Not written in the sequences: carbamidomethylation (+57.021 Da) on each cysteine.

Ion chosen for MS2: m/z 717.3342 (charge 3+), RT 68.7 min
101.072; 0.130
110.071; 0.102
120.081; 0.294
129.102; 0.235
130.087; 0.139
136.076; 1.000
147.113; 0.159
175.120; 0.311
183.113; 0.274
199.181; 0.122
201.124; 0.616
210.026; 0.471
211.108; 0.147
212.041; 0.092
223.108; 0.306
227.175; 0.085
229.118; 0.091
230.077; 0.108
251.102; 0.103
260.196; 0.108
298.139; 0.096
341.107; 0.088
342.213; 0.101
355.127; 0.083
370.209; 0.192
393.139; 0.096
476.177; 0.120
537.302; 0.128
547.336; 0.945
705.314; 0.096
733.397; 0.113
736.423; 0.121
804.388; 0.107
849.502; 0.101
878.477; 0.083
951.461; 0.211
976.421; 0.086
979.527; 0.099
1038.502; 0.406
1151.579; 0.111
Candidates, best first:
1. EVSYQNDYISSMADPFKR: probable
Mods: none
Elemental formula: C94H140N24O32S
Precursor mass error: +1.0 ppm
Explained intensity: 61%
Backbone bonds with an ion: 7 of 17
Neutral mass: 2148.981 Da
Residues the ladder does not order: E1-V2, S3-Y8, S11-M12, A13-D14, P15-K17
Ion assignments: Y immonium at 136.076 | y4 at 547.336 | a2 at 201.124 | y9 at 1038.502 | y1 at 175.120 | int. SY-CO at 223.108 | F immonium at 120.081 | y8 at 951.461 | b2-H2O at 211.108 | Q immonium at 101.072 | y6 at 733.397 | y10 at 1151.579 | int. ND at 230.077 | int. SY at 251.102 | int. NDY at 393.139 | b3-H2O at 298.139 | b2 at 229.118

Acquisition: Species: Homo sapiens. Sample details: material: purified centrosomes; extract: centrosome fraction; method: nanoLC-MS/MS, Q Exactive. Digestion of the proteins employed trypsin. Fragmentation technique: HCD.